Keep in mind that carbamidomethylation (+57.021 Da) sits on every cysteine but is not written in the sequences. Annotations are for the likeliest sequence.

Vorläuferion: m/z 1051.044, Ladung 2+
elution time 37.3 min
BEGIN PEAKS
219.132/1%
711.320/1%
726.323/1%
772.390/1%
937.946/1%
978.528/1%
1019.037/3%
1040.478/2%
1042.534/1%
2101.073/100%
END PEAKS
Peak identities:
711.32	b7
1019.04	precursor-64^2
1040.48	b10
1042.53	precursor-17^2
2101.07	precursor
Peptide call: M[+15.9949]AGHLGQETVTTLNVTVWK 60%

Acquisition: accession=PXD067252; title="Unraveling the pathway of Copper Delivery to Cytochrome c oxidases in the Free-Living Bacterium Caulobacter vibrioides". The specimen is from Caulobacter vibrioides NA1000. Sample details: strain: NA1000; material: whole cells. Protease: trypsin. Recorded on timsTOF Pro.